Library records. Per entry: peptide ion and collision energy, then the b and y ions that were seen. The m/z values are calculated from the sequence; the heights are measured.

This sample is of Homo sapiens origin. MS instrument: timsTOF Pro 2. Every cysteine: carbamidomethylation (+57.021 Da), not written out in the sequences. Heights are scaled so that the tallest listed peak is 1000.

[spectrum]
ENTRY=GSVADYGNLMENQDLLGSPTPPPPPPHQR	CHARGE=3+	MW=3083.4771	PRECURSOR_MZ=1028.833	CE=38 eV
mz, rel_int, annotation
1328.1528, 671, y24++
1220.6534, 461, y11
1218.1105, 252, y22++
1161.0890, 357, y21++
1104.5470, 636, y20++
925.5002, 287, y8
877.4050, 385, b9
634.3420, 573, y5
593.2566, 1000, b6
537.2892, 413, y4
511.7802, 210, y9++
430.1932, 671, b5

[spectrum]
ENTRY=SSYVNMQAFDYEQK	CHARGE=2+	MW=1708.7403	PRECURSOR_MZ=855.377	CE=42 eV
mz, rel_int, annotation
1372.6202, 480, y11
1273.5518, 764, y10
1159.5088, 528, y9
1028.4684, 423, y8
1028.4506, 837, b9
900.4098, 821, y7
881.3822, 837, b8
829.3727, 846, y6
810.3451, 797, b7
682.3043, 577, y5
682.2865, 1000, b6
567.2773, 732, y4
551.2460, 732, b5
437.2031, 927, b4
338.1347, 854, b3

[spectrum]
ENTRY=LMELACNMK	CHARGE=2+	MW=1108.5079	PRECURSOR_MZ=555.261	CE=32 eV
mz, rel_int, annotation
996.4311, 305, y8
865.3906, 715, y7
736.3480, 645, y6
623.2640, 960, y5
558.2956, 1000, b5
552.2269, 560, y4
392.1962, 425, y3
374.1744, 890, b3

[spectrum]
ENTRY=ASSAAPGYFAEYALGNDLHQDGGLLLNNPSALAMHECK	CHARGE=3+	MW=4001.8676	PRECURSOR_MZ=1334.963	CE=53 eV
mz, rel_int, annotation
1371.6144, 243, y12
1316.6376, 179, b26++
1203.5535, 286, b24++
1143.5286, 864, y10
1052.4684, 543, b11
852.3887, 257, b9
705.3203, 479, b8
704.2855, 543, y5
542.2569, 386, b7
388.1827, 878, b5
317.1456, 628, b4
246.1084, 1000, b3

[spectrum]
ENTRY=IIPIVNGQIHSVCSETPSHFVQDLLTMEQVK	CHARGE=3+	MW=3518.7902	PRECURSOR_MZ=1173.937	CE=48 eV
mz, rel_int, annotation
1647.3182, 756, y29++
1542.2499, 565, y27++
1303.6926, 815, y11
1286.6122, 595, y22++
1271.7471, 542, b12
1174.5667, 464, y20++
1158.5939, 595, b21++
1085.6466, 357, b10
1076.5657, 387, y9
886.4560, 1000, y15++
848.4546, 548, y7
835.5036, 804, b8
735.3705, 482, y6
707.4450, 256, b7
650.4236, 500, b6
503.2824, 756, y4
324.2282, 327, b3

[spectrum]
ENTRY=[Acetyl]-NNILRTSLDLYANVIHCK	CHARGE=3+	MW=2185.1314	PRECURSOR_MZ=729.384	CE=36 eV
mz, rel_int, annotation
1629.8595, 232, b14
1416.7482, 417, b12
1345.7111, 248, b11
1345.6932, 189, y11
1232.6093, 276, y10
954.5367, 252, b8
871.9754, 327, b15++
841.4526, 579, b7
841.4349, 571, y7
815.4334, 417, b14++
770.3978, 311, y6
754.4206, 366, b6
673.3591, 799, b11++
673.3503, 1000, y11++
656.3549, 370, y5
559.2948, 181, y9++
421.2211, 358, y7++
385.7025, 555, y6++

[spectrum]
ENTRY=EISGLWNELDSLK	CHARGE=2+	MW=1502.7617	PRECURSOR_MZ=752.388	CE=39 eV
mz, rel_int, annotation
1374.7263, 68, y12
1261.6423, 300, y11
1174.6102, 384, y10
1117.5887, 100, y9
1004.5048, 1000, y8
818.4254, 731, y7
800.3937, 684, b7
704.3825, 921, y6
686.3508, 205, b6
575.3399, 516, y5
462.2558, 595, y4
387.1874, 521, b4
347.2289, 658, y3